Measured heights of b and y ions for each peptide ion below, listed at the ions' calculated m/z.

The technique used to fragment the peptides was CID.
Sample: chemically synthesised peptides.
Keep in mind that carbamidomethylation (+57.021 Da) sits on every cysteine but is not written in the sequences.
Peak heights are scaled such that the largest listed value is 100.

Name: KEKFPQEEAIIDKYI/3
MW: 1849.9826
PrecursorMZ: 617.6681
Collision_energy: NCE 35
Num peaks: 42
212.134 1 y3++
258.145 3 b2
295.165 20 y2
315.684 1 b5++
326.189 1 y5++
379.713 3 b6++
382.731 2 y6++
386.240 3 b3
418.250 1 y7++
423.260 7 y3
444.235 10 b7++
508.756 10 b8++
533.308 16 b4
538.287 17 y4
544.275 25 b9++
547.292 1 y9++
600.817 27 b10++
611.322 1 y10++
630.361 3 b5
651.371 34 y5
657.359 27 b11++
659.848 7 y11++
714.872 29 b12++
733.382 5 y12++
758.420 4 b6
764.455 20 y6
778.920 100 b13++
797.430 11 y13++
835.492 16 y7
860.451 51 b14++
861.951 32 y14++
887.462 4 b7
964.535 6 y8
1016.505 2 b8
1087.542 3 b9
1093.578 3 y9
1200.626 3 b10
1221.636 1 y10
1313.710 3 b11
1318.689 1 y11
1428.737 2 b12
1465.757 1 y12

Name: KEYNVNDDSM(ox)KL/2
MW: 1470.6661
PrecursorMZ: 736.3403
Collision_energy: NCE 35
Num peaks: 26
258.145 6 b2
260.197 20 y2
407.232 7 y3
419.684 1 y7++
421.208 14 b3
432.198 2 b7++
494.264 57 y4
526.240 2 y9++
533.228 2 b9++
535.251 6 b4
609.291 62 y5
634.320 52 b5
670.793 21 b11++
672.293 9 y11++
724.318 16 y6
748.362 9 b6
838.361 65 y7
863.389 82 b7
937.430 21 y8
978.416 100 b8
1051.472 21 y9
1065.448 19 b9
1212.484 61 b10
1214.536 41 y10
1340.579 1 b11
1343.578 38 y11

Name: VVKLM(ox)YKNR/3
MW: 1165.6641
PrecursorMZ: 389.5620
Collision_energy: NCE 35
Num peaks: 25
145.085 1 y2++
175.119 2 y1
199.144 8 b2
209.132 1 y3++
220.665 1 b4++
289.162 2 y2
290.664 1 y4++
294.183 1 b5++
327.239 1 b3
364.181 2 y5++
375.715 2 b6++
417.257 1 y3
420.723 11 y6++
439.762 1 b7++
440.323 1 b4
484.771 100 y7++
496.784 1 b8++
534.305 30 y8++
580.320 2 y4
587.359 1 b5
727.356 1 y5
750.422 1 b6
840.440 1 y6
878.517 1 b7
968.535 1 y7

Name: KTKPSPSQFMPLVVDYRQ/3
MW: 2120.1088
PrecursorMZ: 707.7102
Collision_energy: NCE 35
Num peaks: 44
228.152 1 b4++
230.150 3 b2
291.138 1 y4++
303.178 3 y2
320.195 3 b6++
358.245 6 b3
390.206 1 y6++
446.748 2 y7++
455.298 2 b4
466.241 42 y3
495.274 52 y8++
501.274 7 b9++
542.330 9 b5
560.795 10 y9++
566.795 39 b10++
581.268 18 y4
615.321 9 b11++
634.329 24 y10++
639.382 1 b6
671.863 25 b12++
680.336 52 y5
698.358 65 y11++
721.397 23 b13++
726.414 3 b7
770.931 21 b14++
779.405 32 y6
790.401 3 y13++
828.445 42 b15++
854.473 7 b8
882.443 9 y15++
892.489 12 y7
909.977 5 b16++
946.490 2 y16++
988.027 40 b17++
989.541 100 y8
997.014 10 y17++
1001.541 7 b9
1120.582 5 y9
1132.582 30 b10
1267.650 9 y10
1342.719 1 b12
1441.787 1 b13
1482.741 1 y12
1655.883 1 b15

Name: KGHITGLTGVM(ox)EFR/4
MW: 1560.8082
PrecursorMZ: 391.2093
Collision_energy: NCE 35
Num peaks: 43
162.095 1 b3++
175.119 2 y1
179.776 1 b5+++
186.124 1 b2
198.783 1 b6+++
218.637 1 b4++
226.119 1 y3++
236.478 1 b7+++
269.161 1 b5++
270.161 1 b8+++
289.168 1 b9+++
299.636 78 y4++
322.187 23 y2
322.191 23 b10+++
323.183 2 b3
349.171 5 y5++
354.214 1 b7++
371.202 88 b11+++
377.681 3 y6++
404.737 2 b8++
414.217 7 b12+++
428.205 1 y7++
433.248 93 b9++
451.230 44 y3
463.239 2 b13+++
478.578 1 y13+++
482.782 100 b10++
484.747 3 y8++
513.258 2 y9++
537.314 1 b5
556.300 5 b11++
563.782 1 y10++
594.336 1 b6
598.265 63 y4
620.821 2 b12++
694.356 1 b13++
697.334 1 y5
707.420 1 b7
717.364 1 y13++
754.355 1 y6
808.468 1 b8
855.403 1 y7
865.489 4 b9

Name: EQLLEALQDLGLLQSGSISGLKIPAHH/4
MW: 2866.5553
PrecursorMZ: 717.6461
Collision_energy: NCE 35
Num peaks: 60
231.116 1 y4++
234.806 1 y6+++
258.108 2 b2
272.501 1 y7+++
287.658 1 y5++
291.508 1 y8+++
293.136 1 y2
320.519 1 y9+++
351.706 1 y6++
358.214 2 y10+++
364.173 1 y3
371.193 4 b3
387.224 1 y11+++
406.231 1 y12+++
408.248 2 y7++
435.242 1 y13+++
436.759 8 y8++
461.226 12 y4
480.275 8 y9++
484.277 5 b4
515.623 19 y15+++
536.817 5 y10++
553.318 11 y16+++
572.325 10 y17+++
574.310 7 y5
580.333 11 y11++
608.844 56 y12++
613.319 15 b5
652.359 59 y13++
684.356 14 b6
702.405 11 y6
716.389 1 y14++
728.743 7 y21+++
772.931 92 y15++
795.436 46 y23+++
797.440 17 b7
815.489 2 y7
857.984 100 y17++
870.825 13 y25+++
872.510 4 y8
914.526 9 y18++
925.499 7 b8
959.542 4 y9
972.039 13 y19++
1036.068 2 y20++
1040.526 14 b9
1072.626 1 y10
1147.634 2 b22++
1153.610 6 b10
1159.658 1 y11
1192.650 7 y23++
1204.176 1 b23++
1210.631 18 b11
1216.680 1 y12
1252.702 1 b24++
1288.221 1 b25++
1303.712 1 y13
1305.734 5 y25++
1323.715 12 b12
1436.800 1 b13

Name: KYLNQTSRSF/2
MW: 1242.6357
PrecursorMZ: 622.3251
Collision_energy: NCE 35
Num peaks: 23
253.118 4 y2
292.166 12 b2
299.153 1 y5++
363.182 1 y6++
405.250 15 b3
409.219 8 y3
418.219 1 b7++
420.204 1 y7++
496.251 60 y4
496.270 60 b8++
519.293 7 b4
539.786 35 b9++
558.278 9 y9++
597.299 51 y5
647.351 5 b5
725.358 33 y6
748.399 4 b6
835.431 4 b7
839.401 85 y7
952.485 100 y8
991.532 2 b8
1078.564 1 b9
1115.548 86 y9

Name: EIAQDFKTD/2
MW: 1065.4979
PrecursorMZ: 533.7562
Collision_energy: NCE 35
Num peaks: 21
235.092 38 y2
243.134 13 b2
255.632 1 y4++
313.145 10 y5++
314.171 5 b3
363.187 65 y3
377.174 22 y6++
412.693 46 y7++
416.714 1 b7++
442.230 6 b4
467.237 9 b8++
469.235 2 y8++
510.256 38 y4
557.257 7 b5
625.283 100 y5
704.325 9 b6
753.341 25 y6
824.378 61 y7
832.420 17 b7
933.468 5 b8
937.463 1 y8

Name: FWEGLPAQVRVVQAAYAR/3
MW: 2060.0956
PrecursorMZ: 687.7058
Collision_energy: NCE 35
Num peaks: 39
205.113 1 y3++
246.156 1 y2
276.150 1 y5++
334.155 16 b2
340.180 1 y6++
389.714 1 y7++
409.219 1 y3
439.248 1 y8++
463.198 6 b3
480.257 1 y4
517.299 2 y9++
520.219 2 b4
551.294 2 y5
566.833 1 y10++
592.814 1 b10++
630.862 3 y11++
633.303 15 b5
642.348 2 b11++
666.381 6 y12++
679.352 9 y6
714.907 87 y13++
730.356 1 b6
771.449 6 y14++
778.421 1 y7
791.430 1 b14++
799.960 51 y15++
801.393 11 b7
826.949 1 b15++
864.481 100 y16++
877.489 1 y8
929.452 1 b8
957.521 3 y17++
1028.520 1 b9
1033.590 1 y9
1132.659 1 y10
1184.621 1 b10
1260.717 1 y11
1331.754 1 y12
1382.758 1 b12

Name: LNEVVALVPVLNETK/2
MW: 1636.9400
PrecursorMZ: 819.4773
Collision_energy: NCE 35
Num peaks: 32
228.134 1 b2
248.160 1 y2
357.177 3 b3
377.203 1 y3
400.729 1 y7++
450.263 1 y8++
456.245 7 b4
491.246 4 y4
542.324 1 y10++
555.314 9 b5
604.330 3 y5
626.351 12 b6
641.392 1 y12++
703.398 1 y6
705.914 1 y13++
739.435 24 b7
762.935 1 y14++
800.451 100 y7
838.503 31 b8
899.520 64 y8
935.556 1 b9
1012.604 32 y9
1034.625 2 b10
1083.641 43 y10
1147.708 3 b11
1182.709 23 y11
1261.751 1 b12
1281.778 4 y12
1390.794 1 b13
1410.820 1 y13
1491.842 1 b14
1524.863 1 y14

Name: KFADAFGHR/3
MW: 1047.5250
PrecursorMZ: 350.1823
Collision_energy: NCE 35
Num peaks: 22
156.593 6 y2++
175.119 8 y1
185.103 11 y3++
258.638 26 y4++
267.140 1 b5++
276.171 1 b2
294.156 66 y5++
312.178 11 y2
340.674 3 b6++
369.184 80 b7++
369.199 80 y3
387.188 18 y7++
437.714 3 b8++
460.722 100 y8++
462.235 20 b4
516.268 32 y4
533.272 27 b5
587.305 3 y5
680.340 1 b6
702.332 5 y6
737.362 1 b7
773.369 1 y7

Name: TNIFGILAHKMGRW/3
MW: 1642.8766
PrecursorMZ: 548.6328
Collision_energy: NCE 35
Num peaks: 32
181.103 1 y2++
205.097 2 y1
216.098 18 b2
275.134 1 y4++
329.182 10 b3
339.181 1 y5++
361.198 1 y2
407.711 3 y6++
418.220 2 y3
443.229 5 y7++
476.250 3 b4
484.272 3 b9++
499.771 11 y8++
533.272 2 b5
548.319 1 b10++
549.260 1 y4
556.313 5 y9++
584.824 49 y10++
613.839 1 b11++
642.350 1 b12++
646.356 2 b6
658.358 83 y11++
677.355 2 y5
714.900 100 y12++
720.401 8 b13++
759.440 1 b7
771.922 6 y13++
814.414 1 y6
830.477 1 b8
885.451 1 y7
967.536 1 b9
998.535 1 y8